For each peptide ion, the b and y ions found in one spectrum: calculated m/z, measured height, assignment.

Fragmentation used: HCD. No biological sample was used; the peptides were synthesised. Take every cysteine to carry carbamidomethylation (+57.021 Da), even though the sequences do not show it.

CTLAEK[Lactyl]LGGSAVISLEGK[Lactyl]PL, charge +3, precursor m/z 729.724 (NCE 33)
132.102 / 1 = y1
215.139 / 4 = y3^2
229.155 / 100 = y2
429.271 / 2 = y3
473.239 / 2 = b8^2
501.750 / 2 = b9^2
786.919 / 3 = b15^2
945.471 / 8 = b8
1002.492 / 2 = b9

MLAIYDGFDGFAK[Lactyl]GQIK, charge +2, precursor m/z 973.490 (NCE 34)
147.113 / 16 = y1
245.132 / 93 = b2
260.197 / 14 = y2
316.169 / 100 = b3
445.277 / 45 = y4
645.393 / 33 = y5
716.430 / 18 = y6
920.520 / 25 = y8
1035.547 / 18 = y9
1182.615 / 9 = y10
1239.637 / 26 = y11
1354.664 / 24 = y12
1517.727 / 19 = y13

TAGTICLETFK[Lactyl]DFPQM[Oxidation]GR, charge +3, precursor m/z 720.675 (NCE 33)
173.092 / 16 = b2
175.119 / 67 = y1
444.245 / 51 = b5
604.287 / 100 = y5
866.383 / 31 = y7

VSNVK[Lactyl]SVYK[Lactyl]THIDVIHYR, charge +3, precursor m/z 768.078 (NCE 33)
175.119 / 33 = y1
187.108 / 25 = b2
301.151 / 62 = b3
338.182 / 20 = y2
344.200 / 3 = y5^2
400.219 / 20 = b4
475.241 / 50 = y3
526.785 / 14 = y8^2
577.309 / 14 = y9^2
588.325 / 24 = y4
600.335 / 7 = b5
677.367 / 26 = y10^2
687.394 / 47 = y5
758.899 / 64 = y11^2
802.421 / 61 = y6
808.420 / 25 = b13^2
808.433 / 25 = y12^2
851.949 / 100 = y13^2
915.505 / 49 = y7
952.007 / 91 = y14^2
1001.541 / 24 = y15^2
1052.564 / 69 = y8
1058.563 / 7 = y16^2
1064.557 / 4 = b17^2
1102.079 / 7 = y17^2
1153.611 / 85 = y9
1353.727 / 26 = y10
1516.791 / 26 = y11
1615.833 / 6 = b13
1615.859 / 6 = y12
1702.891 / 8 = y13

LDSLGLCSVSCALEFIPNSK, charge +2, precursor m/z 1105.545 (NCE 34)
147.113 / 6 = y1
229.118 / 10 = b2
234.145 / 9 = y2
316.150 / 12 = b3
348.188 / 7 = y3
445.241 / 100 = y4
486.256 / 5 = b5
558.325 / 10 = y5
599.340 / 6 = b6
705.393 / 4 = y6
834.436 / 2 = y7
947.520 / 2 = y8
1018.557 / 3 = y9
1265.620 / 6 = y11
1364.688 / 2 = y12
1451.720 / 3 = y13

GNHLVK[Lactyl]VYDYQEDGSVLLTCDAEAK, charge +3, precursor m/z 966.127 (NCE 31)
147.113 / 32 = y1
155.069 / 17 = b3^2
172.072 / 1 = b2
218.150 / 39 = y2
309.131 / 20 = b3
347.193 / 28 = y3
361.203 / 22 = b6^2
410.737 / 3 = b7^2
418.230 / 61 = y4
422.215 / 56 = b4
492.269 / 7 = b8^2
510.755 / 1 = y9^2
521.283 / 60 = b5
533.257 / 40 = y5
549.783 / 9 = b9^2
631.314 / 2 = b10^2
689.830 / 2 = y13^2
721.399 / 80 = b6
759.865 / 7 = b12^2
817.378 / 18 = b13^2
818.380 / 4 = y15^2
820.468 / 100 = b7
889.405 / 25 = b15^2
899.912 / 10 = y16^2
983.531 / 38 = b8
995.481 / 2 = b17^2
1020.503 / 2 = y9
1038.957 / 3 = y18^2
1098.558 / 57 = b9
1261.621 / 34 = b10
1263.625 / 5 = y12
1363.155 / 6 = y23^2
1389.680 / 12 = b11
1518.722 / 8 = b12
1798.816 / 1 = y16

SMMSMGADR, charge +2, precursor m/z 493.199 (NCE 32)
175.119 / 35 = y1
219.080 / 62 = b2
275.126 / 3 = y5^2
290.146 / 2 = y2
318.642 / 1 = y6^2
350.120 / 6 = b3
361.183 / 4 = y3
384.162 / 3 = y7^2
418.204 / 39 = y4
437.152 / 2 = b4
449.683 / 1 = y8^2
549.245 / 32 = y5
625.214 / 1 = b6
636.277 / 92 = y6
767.317 / 100 = y7
811.278 / 1 = b8
898.358 / 1 = y8

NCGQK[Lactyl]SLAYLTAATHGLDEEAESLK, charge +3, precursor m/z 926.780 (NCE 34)
147.113 / 30 = y1
260.197 / 16 = y2
275.081 / 4 = b2
332.102 / 100 = b3
347.229 / 40 = y3
476.271 / 15 = y4
547.309 / 20 = y5
614.296 / 20 = y11^2
664.820 / 7 = y12^2
676.351 / 10 = y6
700.339 / 6 = y13^2
735.857 / 16 = y14^2
786.381 / 25 = y15^2
805.394 / 27 = y7
842.923 / 26 = y16^2
920.421 / 21 = y8
924.455 / 28 = y17^2
959.973 / 38 = y18^2
1016.515 / 12 = y19^2
1033.505 / 11 = y9
1060.031 / 42 = y20^2
1090.526 / 89 = y10
1160.089 / 15 = y21^2
1227.585 / 57 = y11
1252.629 / 8 = y23^2
1328.633 / 51 = y12
1399.670 / 40 = y13
1470.707 / 33 = y14
1571.755 / 44 = y15
1684.839 / 17 = y16
1847.902 / 10 = y17
1918.939 / 5 = y18

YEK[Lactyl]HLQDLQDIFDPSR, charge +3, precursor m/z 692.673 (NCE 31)
175.119 / 54 = y1
262.151 / 10 = y2
293.113 / 9 = b2
311.153 / 1 = y5^2
359.204 / 100 = y3
372.190 / 1 = b5^2
436.219 / 1 = b6^2
474.231 / 12 = y4
493.229 / 2 = b3
493.733 / 15 = b7^2
614.304 / 6 = b9^2
621.299 / 44 = y5
630.288 / 2 = b4
671.817 / 2 = b10^2
728.359 / 2 = b11^2
734.383 / 13 = y6
792.394 / 8 = y13^2
849.410 / 21 = y7
859.407 / 3 = b13^2
871.431 / 9 = b6
892.452 / 7 = y14^2
977.469 / 21 = y8
986.458 / 17 = b7
1099.542 / 14 = b8
1205.580 / 1 = y10
1342.627 / 1 = b10
1455.711 / 1 = b11

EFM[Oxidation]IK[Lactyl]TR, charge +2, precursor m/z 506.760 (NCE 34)
175.119 / 34 = y1
276.167 / 49 = y2
277.118 / 3 = b2
295.187 / 2 = y4^2
368.705 / 4 = y5^2
369.181 / 1 = b5^2
424.154 / 5 = b3
442.239 / 2 = y6^2
476.283 / 100 = y3
589.367 / 85 = y4
736.402 / 25 = y5

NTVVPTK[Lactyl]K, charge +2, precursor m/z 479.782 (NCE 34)
147.113 / 7 = y1
216.098 / 25 = b2
273.168 / 6 = y4^2
315.166 / 12 = b3
322.703 / 1 = y5^2
347.229 / 25 = y2
372.237 / 1 = y6^2
414.235 / 1 = b4
448.277 / 13 = y3
545.329 / 100 = y4
644.398 / 37 = y5
743.466 / 14 = y6
844.514 / 1 = y7

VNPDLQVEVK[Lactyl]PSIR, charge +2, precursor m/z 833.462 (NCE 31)
175.119 / 39 = y1
214.119 / 30 = b2
288.203 / 5 = y2
311.171 / 4 = b3
375.235 / 2 = y3
426.198 / 8 = b4
472.288 / 85 = y4
539.282 / 13 = b5
620.867 / 2 = y10^2
646.348 / 2 = b11^2
667.341 / 7 = b6
672.404 / 37 = y5
726.906 / 23 = y12^2
766.409 / 5 = b7
771.472 / 42 = y6
895.452 / 2 = b8
900.515 / 100 = y7
994.520 / 2 = b9
999.583 / 91 = y8
1127.642 / 58 = y9
1240.726 / 13 = y10
1355.753 / 9 = y11
1452.806 / 24 = y12

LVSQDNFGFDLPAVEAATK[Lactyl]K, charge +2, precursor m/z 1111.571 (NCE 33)
147.113 / 11 = y1
213.160 / 20 = b2
300.192 / 4 = b3
347.229 / 26 = y2
428.250 / 3 = b4
448.277 / 25 = y3
519.314 / 22 = y4
543.277 / 5 = b5
590.351 / 31 = y5
719.393 / 36 = y6
804.389 / 5 = b7
818.462 / 15 = y7
840.436 / 4 = y15^2
889.499 / 6 = y8
986.552 / 100 = y9
1099.636 / 27 = y10
1123.505 / 3 = b10
1214.663 / 28 = y11
1236.589 / 3 = b11
1333.642 / 2 = b12
1361.731 / 14 = y12
1418.753 / 43 = y13
1565.821 / 9 = y14
1679.864 / 5 = y15
1794.891 / 2 = y16